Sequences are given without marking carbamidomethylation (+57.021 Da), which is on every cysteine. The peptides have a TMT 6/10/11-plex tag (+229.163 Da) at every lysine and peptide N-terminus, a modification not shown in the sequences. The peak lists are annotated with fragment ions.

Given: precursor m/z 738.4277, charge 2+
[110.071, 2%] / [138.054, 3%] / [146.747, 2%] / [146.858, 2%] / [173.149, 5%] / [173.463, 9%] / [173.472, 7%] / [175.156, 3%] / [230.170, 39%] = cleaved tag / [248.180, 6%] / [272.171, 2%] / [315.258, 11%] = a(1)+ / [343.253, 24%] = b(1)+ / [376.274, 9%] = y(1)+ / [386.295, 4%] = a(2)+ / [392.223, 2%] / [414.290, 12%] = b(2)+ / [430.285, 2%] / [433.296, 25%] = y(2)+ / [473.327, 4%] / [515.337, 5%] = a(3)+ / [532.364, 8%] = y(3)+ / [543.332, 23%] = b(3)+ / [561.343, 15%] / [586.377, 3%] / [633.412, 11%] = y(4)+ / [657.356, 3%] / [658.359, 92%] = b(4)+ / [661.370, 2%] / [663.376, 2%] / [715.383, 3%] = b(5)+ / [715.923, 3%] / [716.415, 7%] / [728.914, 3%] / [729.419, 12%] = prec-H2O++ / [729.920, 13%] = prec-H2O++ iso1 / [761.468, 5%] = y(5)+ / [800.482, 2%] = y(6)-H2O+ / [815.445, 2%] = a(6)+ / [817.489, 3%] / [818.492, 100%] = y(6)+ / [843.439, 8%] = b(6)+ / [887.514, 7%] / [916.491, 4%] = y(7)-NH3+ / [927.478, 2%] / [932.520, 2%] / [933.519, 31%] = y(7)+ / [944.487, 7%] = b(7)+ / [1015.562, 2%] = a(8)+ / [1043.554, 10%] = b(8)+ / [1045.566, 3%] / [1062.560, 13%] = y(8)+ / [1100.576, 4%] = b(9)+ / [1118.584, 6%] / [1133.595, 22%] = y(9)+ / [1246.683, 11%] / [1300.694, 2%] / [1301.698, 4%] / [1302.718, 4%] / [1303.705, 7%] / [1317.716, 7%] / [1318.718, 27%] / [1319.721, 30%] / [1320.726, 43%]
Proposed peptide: LAEN(deam)GQTVGK [high]
Molecular formula: C58[13C]8H112N14[15N]2O21; Calculated monoisotopic mass: 1474.8397 Da; Explained intensity: 67%; From protein: NADPH--cytochrome P450 reductase (cprA, G0S5R5); Position in protein: 679-688; Protein's organism: Chaetomium thermophilum; Precursor neutral mass: 1474.841 Da

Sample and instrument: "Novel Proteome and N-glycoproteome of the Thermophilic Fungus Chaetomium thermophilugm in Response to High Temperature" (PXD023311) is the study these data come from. The biological source of the sample is Thermochaetoides thermophila. The sample: strain: CGMCC 3.17990; material: mycelium; medium: CCM medium; time: 3 days growth; temperature: 30, 50 and 55 °C mixed in one TMT set; fraction: 11. Digested with trypsin. For these measurements the instrument was Q Exactive Plus and fragmentation was done by HCD.